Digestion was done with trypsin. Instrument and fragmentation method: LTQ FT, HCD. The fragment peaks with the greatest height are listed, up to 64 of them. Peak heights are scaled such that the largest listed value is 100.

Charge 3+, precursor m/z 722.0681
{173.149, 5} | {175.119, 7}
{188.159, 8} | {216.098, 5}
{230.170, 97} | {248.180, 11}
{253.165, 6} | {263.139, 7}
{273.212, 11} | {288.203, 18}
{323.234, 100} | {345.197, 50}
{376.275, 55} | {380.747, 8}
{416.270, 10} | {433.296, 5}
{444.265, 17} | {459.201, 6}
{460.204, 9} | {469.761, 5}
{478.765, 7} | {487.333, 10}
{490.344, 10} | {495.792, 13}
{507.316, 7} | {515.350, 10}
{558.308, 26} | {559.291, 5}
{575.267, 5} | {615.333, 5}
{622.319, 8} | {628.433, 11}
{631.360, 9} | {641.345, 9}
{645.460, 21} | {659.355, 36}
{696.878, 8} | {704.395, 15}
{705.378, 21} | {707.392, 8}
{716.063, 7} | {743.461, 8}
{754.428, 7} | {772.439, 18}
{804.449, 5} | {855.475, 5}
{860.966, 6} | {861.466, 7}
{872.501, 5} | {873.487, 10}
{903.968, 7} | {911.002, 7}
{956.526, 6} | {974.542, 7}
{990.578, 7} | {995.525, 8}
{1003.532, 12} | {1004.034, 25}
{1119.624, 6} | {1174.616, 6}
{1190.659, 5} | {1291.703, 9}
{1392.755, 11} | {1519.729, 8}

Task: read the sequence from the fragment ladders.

The precursor has m/z 722.0681 and charge 3+, which gives a neutral mass of 2163.182 Da.

y series | from C-terminus | start H2O + H+ (19.018):
y1 376.275: +357.257 = K(+229.16)
y3 645.460: +269.185 = a gap consistent with L/I + R
y 990.578: +345.118 = a stretch of undetermined residues
y 1119.624: +129.046 = E
y 1190.659: +71.035 = A
y 1291.703: +101.044 = T
y 1392.755: +101.052 = T
End of the y ladder to MH+: 771.43 = a stretch of undetermined residues

With a proton (1.007) as the starting point, the b ladder from the N-terminus reads:
b1 345.197: +344.190 = D with the terminal +229.16
b2 444.265: +99.068 = V
b3 558.308: +114.043 = N
b4 659.355: +101.047 = T
b5 772.439: +113.084 = L/I
b6 873.487: +101.048 = T
b7 974.542: +101.055 = T
b9 1174.616: +200.074 = a gap consistent with A + E, or C + P
b 1519.729: +345.113 = a stretch of undetermined residues
What remains between the final b ion and the whole peptide (MH+, less water)? 626.45 = a stretch of undetermined residues

Sequence with mass gaps: [TMT6plex]-DVNTLTTAE[gap 345.113][gap 269.185]K[TMT6plex]. Any L could be I.

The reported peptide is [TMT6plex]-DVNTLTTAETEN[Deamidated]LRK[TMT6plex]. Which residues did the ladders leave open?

TEN[Deamidated] weighs 345.117, for the gap of 345.113.
LR weighs 269.185, for the gap of 269.185.
Total: 2163.179 Da calculated, 2163.182 Da from the precursor.

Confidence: confident, 99%
Fragment assignments:
| m/z | ion |
|---|---|
| 323.234 | y3(2+) |
| 230.170 | cleaved tag |
| 376.275 | y1 |
| 345.197 | b1 |
| 659.355 | b4 |
| 558.308 | b3 |
| 645.460 | y3 |
| 772.439 | b5 |
| 444.265 | b2 |
| 495.792 | y6(2+) |
| 628.433 | y3-17 |
| 1392.755 | y10 |
| 416.270 | a2 |
| 873.487 | b6 |
| 515.350 | y2-17 |
| 641.345 | b4-18 |
| 631.360 | a4 |
| 1291.703 | y9 |
| 743.461 | y4-17 |
| 696.878 | y10(2+) |
| 380.747 | y4(2+) |
| 1519.729 | b12 |
| 716.063 | parent-18(3+) |
| 861.466 | y13(2+)+i |
| 974.542 | b7 |
| 990.578 | y6 |
| 754.428 | b5-18 |
| 860.966 | y13(2+) |
| 1119.624 | y7 |
| 956.526 | b7-18 |
| 1174.616 | b9 |
| 216.098 | NT internal |
| 872.501 | y5-17 |
| 855.475 | b6-18 |
| 1190.659 | y8 |